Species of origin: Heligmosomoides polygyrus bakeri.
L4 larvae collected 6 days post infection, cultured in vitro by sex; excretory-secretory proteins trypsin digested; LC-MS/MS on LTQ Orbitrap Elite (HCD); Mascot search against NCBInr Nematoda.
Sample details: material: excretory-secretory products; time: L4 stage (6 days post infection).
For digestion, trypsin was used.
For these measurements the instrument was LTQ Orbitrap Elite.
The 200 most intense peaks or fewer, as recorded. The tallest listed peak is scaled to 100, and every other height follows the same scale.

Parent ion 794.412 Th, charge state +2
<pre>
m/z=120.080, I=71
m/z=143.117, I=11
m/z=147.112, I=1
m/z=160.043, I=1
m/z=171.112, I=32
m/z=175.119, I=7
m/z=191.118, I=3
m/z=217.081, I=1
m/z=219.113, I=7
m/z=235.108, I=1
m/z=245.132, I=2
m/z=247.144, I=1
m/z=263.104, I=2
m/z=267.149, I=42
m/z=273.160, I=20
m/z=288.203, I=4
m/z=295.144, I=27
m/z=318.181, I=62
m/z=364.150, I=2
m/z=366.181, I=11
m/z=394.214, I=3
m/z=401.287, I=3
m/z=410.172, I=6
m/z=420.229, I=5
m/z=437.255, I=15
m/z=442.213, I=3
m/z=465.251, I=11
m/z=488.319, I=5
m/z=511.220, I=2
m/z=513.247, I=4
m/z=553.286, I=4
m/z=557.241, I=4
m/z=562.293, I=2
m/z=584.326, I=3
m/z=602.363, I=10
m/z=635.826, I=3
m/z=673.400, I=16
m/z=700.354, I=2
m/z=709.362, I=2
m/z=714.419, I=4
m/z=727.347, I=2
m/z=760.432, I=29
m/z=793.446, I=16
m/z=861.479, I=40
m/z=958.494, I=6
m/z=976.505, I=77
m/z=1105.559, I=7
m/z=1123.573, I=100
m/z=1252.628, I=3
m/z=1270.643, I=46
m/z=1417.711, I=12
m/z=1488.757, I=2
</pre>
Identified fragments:
  120.080 immonium F
  143.117 a2+
  171.112 b2+
  175.119 y1+
  191.118 int AF-CO
  217.081 int DT
  219.113 int AF
  235.108 int FD-CO
  263.104 int FD
  267.149 int FF-CO
  288.203 y2+
  295.144 int FF
  318.181 b3+
  364.150 int FDT
  366.181 int AFF
  401.287 y3+
  410.172 int FFD
  437.255 a4+
  442.213 int FFF
  465.251 b4+
  488.319 y4+
  511.220 int FFDT
  513.247 int AFFF
  553.286 y10-H2O++
  557.241 int FFFD
  562.293 y10++
  602.363 y5+
  635.826 y11++
  673.400 y6+
  700.354 y12-H2O++
  709.362 y12++
  727.347 b6+
  760.432 y7+
  861.479 y8+
  958.494 y9-H2O+
  976.505 y9+
  1105.559 y10-H2O+
  1123.573 y10+
  1252.628 y11-H2O+
  1270.643 y11+
  1417.711 y12+
  1488.757 y13+
Likeliest peptide: VAFFFDTSANSLLR [firm, 99%]
Mods: none
Monoisotopic mass: 1586.8093 Da
Protein: ZnMc domain-containing protein (HPBE_LOCUS19365, A0A183GBA5)
Taxon: Heligmosomoides polygyrus